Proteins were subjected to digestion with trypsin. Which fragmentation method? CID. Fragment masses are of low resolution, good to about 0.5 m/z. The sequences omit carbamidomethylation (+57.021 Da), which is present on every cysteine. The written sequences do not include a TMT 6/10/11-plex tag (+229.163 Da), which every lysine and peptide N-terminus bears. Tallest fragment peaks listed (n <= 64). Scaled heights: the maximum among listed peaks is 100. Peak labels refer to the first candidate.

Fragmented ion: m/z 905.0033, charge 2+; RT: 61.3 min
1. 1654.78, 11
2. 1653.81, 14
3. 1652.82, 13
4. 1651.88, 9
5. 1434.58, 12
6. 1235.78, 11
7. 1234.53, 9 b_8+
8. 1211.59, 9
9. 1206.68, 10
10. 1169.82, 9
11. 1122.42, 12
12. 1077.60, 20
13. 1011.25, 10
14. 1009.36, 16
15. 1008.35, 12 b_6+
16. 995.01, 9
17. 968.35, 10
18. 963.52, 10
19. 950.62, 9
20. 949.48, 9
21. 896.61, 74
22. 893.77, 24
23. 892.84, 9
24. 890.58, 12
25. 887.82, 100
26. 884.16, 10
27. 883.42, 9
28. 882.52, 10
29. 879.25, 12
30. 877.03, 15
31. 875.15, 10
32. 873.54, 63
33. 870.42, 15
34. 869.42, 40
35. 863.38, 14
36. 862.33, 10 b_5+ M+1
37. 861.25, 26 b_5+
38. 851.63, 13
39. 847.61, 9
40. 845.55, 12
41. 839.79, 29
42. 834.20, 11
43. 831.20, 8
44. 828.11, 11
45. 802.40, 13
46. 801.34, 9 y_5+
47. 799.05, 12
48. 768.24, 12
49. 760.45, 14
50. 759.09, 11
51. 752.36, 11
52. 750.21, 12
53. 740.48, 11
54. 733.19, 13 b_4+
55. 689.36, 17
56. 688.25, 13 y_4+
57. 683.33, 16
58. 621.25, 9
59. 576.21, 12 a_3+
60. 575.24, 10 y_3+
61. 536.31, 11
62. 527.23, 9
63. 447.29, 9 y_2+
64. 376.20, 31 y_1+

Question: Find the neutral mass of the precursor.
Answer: Subtract 1.00728 from the m/z and multiply the result by 2: 1807.992 Da.

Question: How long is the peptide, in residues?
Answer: Residue count: 11.

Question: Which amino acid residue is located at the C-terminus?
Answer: Lysine [K].

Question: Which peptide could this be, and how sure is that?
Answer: ENMEQFIIQAK (almost certain)

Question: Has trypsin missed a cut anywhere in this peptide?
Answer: Missed cleavages: none.

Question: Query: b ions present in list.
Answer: b4, b5, b6 and b8.